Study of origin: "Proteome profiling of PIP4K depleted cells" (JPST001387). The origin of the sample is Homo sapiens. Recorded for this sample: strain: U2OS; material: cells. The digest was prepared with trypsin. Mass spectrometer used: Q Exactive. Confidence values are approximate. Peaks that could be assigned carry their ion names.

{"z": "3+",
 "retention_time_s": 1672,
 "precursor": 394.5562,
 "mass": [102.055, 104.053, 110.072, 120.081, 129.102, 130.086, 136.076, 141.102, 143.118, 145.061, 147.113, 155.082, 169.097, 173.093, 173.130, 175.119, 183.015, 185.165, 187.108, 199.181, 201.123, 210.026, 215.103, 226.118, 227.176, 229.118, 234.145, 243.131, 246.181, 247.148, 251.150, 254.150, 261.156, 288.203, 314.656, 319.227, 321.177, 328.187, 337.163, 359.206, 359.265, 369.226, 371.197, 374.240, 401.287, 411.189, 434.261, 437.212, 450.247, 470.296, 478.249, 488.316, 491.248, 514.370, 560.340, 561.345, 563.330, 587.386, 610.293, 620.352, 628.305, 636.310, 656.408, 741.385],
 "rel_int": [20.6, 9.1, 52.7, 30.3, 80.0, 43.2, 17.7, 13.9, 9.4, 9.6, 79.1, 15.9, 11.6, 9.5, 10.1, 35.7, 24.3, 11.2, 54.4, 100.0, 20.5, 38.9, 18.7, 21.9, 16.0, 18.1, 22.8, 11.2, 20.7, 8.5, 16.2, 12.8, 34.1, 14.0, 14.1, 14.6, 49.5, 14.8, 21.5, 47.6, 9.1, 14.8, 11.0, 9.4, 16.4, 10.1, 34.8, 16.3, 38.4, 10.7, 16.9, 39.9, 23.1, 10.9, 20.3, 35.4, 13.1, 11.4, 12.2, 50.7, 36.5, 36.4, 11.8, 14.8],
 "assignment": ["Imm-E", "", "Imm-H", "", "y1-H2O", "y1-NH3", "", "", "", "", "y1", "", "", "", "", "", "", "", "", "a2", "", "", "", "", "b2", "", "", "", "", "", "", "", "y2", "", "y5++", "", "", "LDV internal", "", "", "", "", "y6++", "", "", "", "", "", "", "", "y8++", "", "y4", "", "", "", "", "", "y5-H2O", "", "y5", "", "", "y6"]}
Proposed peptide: LLDVIHTENK - 99%
PTMs: none | Theoretical neutral mass: 1180.6452 Da | Precursor error: +1.3 ppm | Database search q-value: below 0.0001 | Source protein: Cyclin-dependent kinase 2 (CDK2, P24941) | Location: 66-75 | Taxon: Homo sapiens | Neutral mass: 1180.647 Da | Stretches of unproven order: D3-V4, T7-E8
Apparently also in the isolation window: APGLGAFR, charge 2, m/z 394.72; its peaks: 169.097 [b2], 175.119 [y1], 226.118 [b3], 450.247 [y4], 563.330 [y5], 620.352 [y6]